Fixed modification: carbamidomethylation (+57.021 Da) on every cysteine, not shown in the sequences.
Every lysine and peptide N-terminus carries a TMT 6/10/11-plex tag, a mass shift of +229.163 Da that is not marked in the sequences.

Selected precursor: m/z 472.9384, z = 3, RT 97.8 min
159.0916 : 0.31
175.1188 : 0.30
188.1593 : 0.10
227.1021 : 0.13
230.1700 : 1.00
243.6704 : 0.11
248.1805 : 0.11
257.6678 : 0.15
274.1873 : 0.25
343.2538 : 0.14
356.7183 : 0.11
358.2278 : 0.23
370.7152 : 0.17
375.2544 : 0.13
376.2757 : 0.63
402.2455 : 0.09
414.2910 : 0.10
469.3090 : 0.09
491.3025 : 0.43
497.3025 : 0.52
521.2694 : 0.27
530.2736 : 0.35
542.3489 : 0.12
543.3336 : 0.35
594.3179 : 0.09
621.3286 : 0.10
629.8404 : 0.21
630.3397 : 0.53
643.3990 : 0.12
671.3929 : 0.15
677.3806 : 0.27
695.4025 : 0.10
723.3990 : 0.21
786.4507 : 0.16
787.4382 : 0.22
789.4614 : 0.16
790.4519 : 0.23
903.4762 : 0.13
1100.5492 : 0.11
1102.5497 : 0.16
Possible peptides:
* QRPEWDK, 99%
Modified residues: only the fixed ones; Formula: C58[13C]8H103N15[15N]2O17; Precursor error: +0.5 ppm; Backbone bonds with an ion: 5 of 6; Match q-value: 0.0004; Source protein: Acyl-coenzyme A thioesterase 11 (ACOT11, Q8WXI4); Species: Homo sapiens; Measured neutral mass: 1415.793 Da; Residues the ladder does not order: P3-E4
Peak identities:
| m/z | ion |
|---|---|
| 159.09 | imm. W |
| 230.17 | intact tag |
| 257.67 | b2++ |
| 358.23 | b1 |
| 370.72 | b4++ |
| 376.28 | y1 |
| 491.30 | y2 |
| 497.30 | b2-NH3 |
| 521.27 | b6++ |
| 677.38 | y3 |
| 723.40 | b4-NH3 |
| 903.48 | y5 |

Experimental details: Organism(s): Homo sapiens. Sample conditions: material: lung tissue; clinical group: never-smoker lung adenocarcinoma without EGFR or ALK alteration; extract: tryptic peptides, high-pH reversed-phase fraction, global proteome; fraction: 13. For digestion, trypsin was used. The fragmentation method was HCD, and the measurements were made on Q Exactive.